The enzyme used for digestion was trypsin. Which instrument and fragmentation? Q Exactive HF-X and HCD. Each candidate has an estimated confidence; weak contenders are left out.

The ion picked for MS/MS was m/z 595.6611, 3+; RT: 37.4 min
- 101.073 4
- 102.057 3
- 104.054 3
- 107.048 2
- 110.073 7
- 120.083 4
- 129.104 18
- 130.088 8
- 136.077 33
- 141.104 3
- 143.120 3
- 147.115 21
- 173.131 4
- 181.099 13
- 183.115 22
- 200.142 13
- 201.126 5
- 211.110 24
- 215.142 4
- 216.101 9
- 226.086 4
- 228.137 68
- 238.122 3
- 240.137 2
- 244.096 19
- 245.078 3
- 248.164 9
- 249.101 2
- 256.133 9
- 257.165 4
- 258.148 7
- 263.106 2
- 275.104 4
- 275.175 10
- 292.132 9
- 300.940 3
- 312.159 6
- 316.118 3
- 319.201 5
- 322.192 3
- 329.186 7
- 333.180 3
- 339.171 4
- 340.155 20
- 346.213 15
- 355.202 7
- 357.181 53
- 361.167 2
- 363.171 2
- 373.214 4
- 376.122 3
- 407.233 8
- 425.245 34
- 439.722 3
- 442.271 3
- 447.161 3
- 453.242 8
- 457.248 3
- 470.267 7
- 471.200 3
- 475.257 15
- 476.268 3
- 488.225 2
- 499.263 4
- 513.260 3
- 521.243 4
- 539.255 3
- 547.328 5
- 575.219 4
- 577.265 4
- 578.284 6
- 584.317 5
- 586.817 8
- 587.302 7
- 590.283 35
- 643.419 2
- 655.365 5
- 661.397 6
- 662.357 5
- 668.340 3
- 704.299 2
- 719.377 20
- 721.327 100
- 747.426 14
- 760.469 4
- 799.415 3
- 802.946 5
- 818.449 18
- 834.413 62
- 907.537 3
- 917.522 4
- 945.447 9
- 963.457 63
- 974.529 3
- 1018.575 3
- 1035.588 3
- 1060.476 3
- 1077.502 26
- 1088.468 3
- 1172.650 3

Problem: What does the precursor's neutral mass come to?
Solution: 1783.961 Da, found by subtracting 1.00728 from the m/z and multiplying the difference by 3.

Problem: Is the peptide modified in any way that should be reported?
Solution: No, none to report.

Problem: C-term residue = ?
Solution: That is lysine (K).

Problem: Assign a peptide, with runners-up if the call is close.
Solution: YQALHHQFVASAIATK, 99%

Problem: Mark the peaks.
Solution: 101.073 -> imm(Q), 110.073 -> imm(H), 120.083 -> imm(F), 129.104 -> y1-H2O, 130.088 -> y1-NH3, 136.077 -> imm(Y), 147.115 -> y1, 248.164 -> y2, 275.104 -> b2-NH3, 292.132 -> b2, 319.201 -> y3, 322.192 -> y7-H2O++, 363.171 -> b3, 439.722 -> b7++, 513.260 -> b8++, 655.365 -> y12++, 661.397 -> y7, 668.340 -> b12-H2O++, 747.426 -> y14++, 760.469 -> y8, 802.946 -> y15-NH3++, 907.537 -> y9, 1018.575 -> y10-NH3, 1035.588 -> y10, 1172.650 -> y11
Looks chimeric with: LNELMDEAQK (2+), giving 228.137 -> b2, 275.175 -> y2, 346.213 -> y3, 357.181 -> b3, 470.267 -> b4, 475.257 -> y4, 590.283 -> y5, 721.327 -> y6, 834.413 -> y7, 963.457 -> y8, 1077.502 -> y9